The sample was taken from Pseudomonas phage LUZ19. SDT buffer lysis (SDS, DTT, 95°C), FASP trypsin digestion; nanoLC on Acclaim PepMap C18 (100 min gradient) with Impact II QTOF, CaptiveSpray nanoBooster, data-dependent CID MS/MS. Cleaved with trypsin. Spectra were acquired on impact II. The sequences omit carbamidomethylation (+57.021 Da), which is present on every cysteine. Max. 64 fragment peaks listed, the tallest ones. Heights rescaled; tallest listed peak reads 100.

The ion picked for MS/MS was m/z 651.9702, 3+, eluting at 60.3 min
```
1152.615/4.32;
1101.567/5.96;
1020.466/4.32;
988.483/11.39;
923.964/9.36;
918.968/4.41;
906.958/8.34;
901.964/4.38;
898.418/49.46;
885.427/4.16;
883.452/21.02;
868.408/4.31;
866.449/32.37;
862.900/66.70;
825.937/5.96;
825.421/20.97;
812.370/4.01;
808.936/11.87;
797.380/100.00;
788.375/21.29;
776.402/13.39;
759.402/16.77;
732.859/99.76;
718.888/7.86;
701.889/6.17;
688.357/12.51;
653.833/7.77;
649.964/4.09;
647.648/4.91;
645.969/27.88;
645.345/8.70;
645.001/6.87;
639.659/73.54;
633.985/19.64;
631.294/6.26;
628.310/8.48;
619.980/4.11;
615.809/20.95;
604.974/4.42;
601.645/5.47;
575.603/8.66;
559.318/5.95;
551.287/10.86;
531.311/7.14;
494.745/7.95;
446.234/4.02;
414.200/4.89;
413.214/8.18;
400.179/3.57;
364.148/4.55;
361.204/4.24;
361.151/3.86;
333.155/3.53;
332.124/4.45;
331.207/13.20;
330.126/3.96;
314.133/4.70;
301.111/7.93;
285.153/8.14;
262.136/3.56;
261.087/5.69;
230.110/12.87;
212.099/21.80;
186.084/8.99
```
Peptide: GTAMEYAELYHEIDGVR
Confidence: very strong, 99%
Mods: none; Chemical formula: C85H128N22O29S; Theoretical neutral mass: 1952.8938 Da; Precursor error: -2.6 ppm; Explained intensity: 56%; Cleavages seen: 12 of 16; From protein: Head-tail connector protein (gp30, A9J7B4); Taxon: Pseudomonas phage; Precursor neutral mass: 1952.889 Da; Order not fixed by the main ion series: G1-T2, Y6-A7, G15-R17
Ions assigned: 331.21 y3+ | 446.23 y4+ | 559.32 y5+ | 688.36 y6+ | 825.42 y7+ | 413.21 y7++ | 988.48 y8+ | 494.75 y8++ | 1101.57 y9+ | 551.29 y9++ | 615.81 y10++ | 732.86 y12++ | 797.38 y13++ | 862.90 y14++ | 575.60 y14+++ | 898.42 y15++ | 230.11 b3+ | 361.15 b4+ | 788.38 y13-H2O++ | 645.97 precursor-H2O+++ | 332.12 internal AME | 364.15 internal EYA